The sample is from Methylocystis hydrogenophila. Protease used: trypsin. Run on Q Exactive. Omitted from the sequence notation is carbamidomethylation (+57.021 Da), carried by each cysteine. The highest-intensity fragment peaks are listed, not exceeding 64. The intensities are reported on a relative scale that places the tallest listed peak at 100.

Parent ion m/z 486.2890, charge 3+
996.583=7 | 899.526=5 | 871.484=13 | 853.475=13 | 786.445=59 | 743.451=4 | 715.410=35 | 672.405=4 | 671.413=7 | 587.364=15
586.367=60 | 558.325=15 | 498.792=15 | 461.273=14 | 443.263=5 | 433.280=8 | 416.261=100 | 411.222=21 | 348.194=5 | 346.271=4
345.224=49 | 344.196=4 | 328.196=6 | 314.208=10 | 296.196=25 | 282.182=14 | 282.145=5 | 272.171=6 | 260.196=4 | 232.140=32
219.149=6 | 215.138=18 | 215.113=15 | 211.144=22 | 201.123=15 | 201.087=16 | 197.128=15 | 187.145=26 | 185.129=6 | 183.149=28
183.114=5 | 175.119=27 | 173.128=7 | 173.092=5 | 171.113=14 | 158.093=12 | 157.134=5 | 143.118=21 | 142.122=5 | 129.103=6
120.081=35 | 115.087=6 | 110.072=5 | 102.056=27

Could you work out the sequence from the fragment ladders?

Precursor m/z = 486.2890, charge = 3+, neutral mass = 1455.845 Da.

y ions, from the C-terminus, starting at water plus a proton (19.018):
y1 175.119: +156.101 = R
y2 232.140: +57.021 = G
y3 345.224: +113.084 = L/I
y4 416.261: +71.037 = A
y6 586.367: +170.106 = a gap (could be A + V, or G + L/I, in either order)
y7 715.410: +129.043 = E
y8 786.445: +71.035 = A
y9 899.526: +113.081 = L/I
y10 996.583: +97.057 = P
Taking the last y ion from MH+ leaves 460.27 = unidentified residues

From a start of one proton (1.007), the b ions read from the N-terminal end:
b2 215.138: +214.131 = a gap (could be L/I + T, in either order)
b3 314.208: +99.070 = V
b4 461.273: +147.065 = F
b5 558.325: +97.052 = P
b6 671.413: +113.088 = L/I
b8 871.484: +200.071 = a gap (could be A + E, in either order)

Sequence with mass gaps: <214.131>VFPLAE<170.106>ALGR. Mass does not tell L from I, so L stands for either.

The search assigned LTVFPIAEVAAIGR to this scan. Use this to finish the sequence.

214.131 = LT (calculated 214.132)
170.106 = VA (calculated 170.106)
Peptide mass: 1455.845 Da (calculated).

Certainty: very strong, 99%
Fragment annotation: 102.056 = imm(E) | 120.081 = imm(F) | 143.118 = internal-VA-CO | 157.134 = internal-IA-CO | 158.093 = y1-NH3 | 171.113 = internal-VA | 173.092 = internal-AE-CO | 173.128 = internal-TV-CO | 175.119 = y1 | 183.114 = internal-TV-H2O | 183.149 = internal-PI-CO | 185.129 = internal-IA | 187.145 = a2 | 197.128 = b2-H2O | 201.087 = internal-AE | 201.123 = internal-TV | 211.144 = internal-PI | 215.113 = y2-NH3 | 215.138 = b2 | 232.140 = y2 | 282.182 = internal-PIA | 296.196 = b3-H2O | 314.208 = b3 | 328.196 = y3-NH3 | 344.196 = internal-VFP | 345.224 = y3 | 348.194 = internal-TVF | 411.222 = internal-PIAE | 416.261 = y4 | 433.280 = a4 | 443.263 = b4-H2O | 461.273 = b4 | 498.792 = y10 2+ | 558.325 = b5 | 586.367 = y6 | 671.413 = b6 | 715.410 = y7 | 786.445 = y8 | 853.475 = b8-H2O | 871.484 = b8 | 899.526 = y9 | 996.583 = y10